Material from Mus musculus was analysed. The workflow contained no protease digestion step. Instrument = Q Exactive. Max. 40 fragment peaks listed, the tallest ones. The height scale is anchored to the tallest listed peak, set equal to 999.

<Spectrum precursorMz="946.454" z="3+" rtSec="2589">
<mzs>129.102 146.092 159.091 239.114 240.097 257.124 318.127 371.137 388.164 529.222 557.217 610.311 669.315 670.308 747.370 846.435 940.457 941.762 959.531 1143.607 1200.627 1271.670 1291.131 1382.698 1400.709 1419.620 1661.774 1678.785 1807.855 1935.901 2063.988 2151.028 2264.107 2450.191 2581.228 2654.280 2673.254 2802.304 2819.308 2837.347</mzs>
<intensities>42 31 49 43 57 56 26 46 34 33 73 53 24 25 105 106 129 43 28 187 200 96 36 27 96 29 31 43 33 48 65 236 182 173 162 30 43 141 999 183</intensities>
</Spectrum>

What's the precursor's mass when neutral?
(m/z − 1.00728) × 3 = 2836.340 Da.

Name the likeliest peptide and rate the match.
QQMWISKQEYDEAGPSIVHRKC(+57.02)F - high

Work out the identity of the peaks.
610.311 y4, 747.370 y5, 846.435 y6, 959.531 y7, 1143.607 y9, 1200.627 y10, 1271.670 y11, 1400.709 y12, 1678.785 y14, 1807.855 y15, 1935.901 y16, 2063.988 y17, 2151.028 y18, 2264.107 y19, 2450.191 y20, 2581.228 y21, 257.124 b2, 388.164 b3, 1382.698 y12-H2O, 1661.774 y14-NH3, 239.114 b2-H2O, 240.097 b2-NH3, 371.137 b3-NH3, 557.217 b4-NH3, 669.315 b5-H2O, 1419.620 b11-H2O, 2654.280 b22-H2O, 940.457 prec-H2O+++, 2837.347 prec, 318.127 internal-MW, 159.091 imm W

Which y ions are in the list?
y4, y5, y6, y7, y9, y10, y11, y12, y14, y15, y16, y17, y18, y19, y20 and y21.

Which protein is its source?
Actin, aortic smooth muscle (Acta2, P62737), residues 355 to 377; it is shared, with other genes numbering 1.